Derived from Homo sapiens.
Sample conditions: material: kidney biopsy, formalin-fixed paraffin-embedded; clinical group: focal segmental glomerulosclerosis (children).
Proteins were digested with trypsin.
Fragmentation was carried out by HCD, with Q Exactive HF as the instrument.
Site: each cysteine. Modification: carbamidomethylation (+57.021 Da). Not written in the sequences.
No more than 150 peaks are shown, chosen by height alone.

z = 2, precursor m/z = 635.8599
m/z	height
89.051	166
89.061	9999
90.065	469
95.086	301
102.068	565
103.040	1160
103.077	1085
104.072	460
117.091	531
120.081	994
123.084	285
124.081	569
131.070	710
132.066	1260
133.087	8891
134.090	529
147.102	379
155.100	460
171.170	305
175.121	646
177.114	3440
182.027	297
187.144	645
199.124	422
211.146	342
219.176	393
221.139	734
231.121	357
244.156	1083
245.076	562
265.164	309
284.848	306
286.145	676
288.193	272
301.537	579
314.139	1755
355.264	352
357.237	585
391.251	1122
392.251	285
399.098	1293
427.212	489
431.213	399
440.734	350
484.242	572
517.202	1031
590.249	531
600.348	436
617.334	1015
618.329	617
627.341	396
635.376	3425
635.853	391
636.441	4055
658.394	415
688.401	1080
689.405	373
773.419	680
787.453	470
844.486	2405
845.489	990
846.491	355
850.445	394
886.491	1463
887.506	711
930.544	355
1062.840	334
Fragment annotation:
m/z 175.121: y1 +R
m/z 688.401: y6
m/z 787.453: y7 +V
m/z 844.486: y8 +G
m/z 314.139: b3 +(+27.99)-GDL
m/z 427.212: b4 +I
m/z 484.242: b5 +G
m/z 286.145: a3
m/z 627.341: precursor-17(2+)
m/z 635.853: precursor(2+)
m/z 689.405: y6+i
m/z 845.489: y8+i
m/z 846.491: y8+2i
Candidate peptides:
* (+27.99)-GDLIGVVEALTR [very low, 35%]
Neutral mass: 1269.705 Da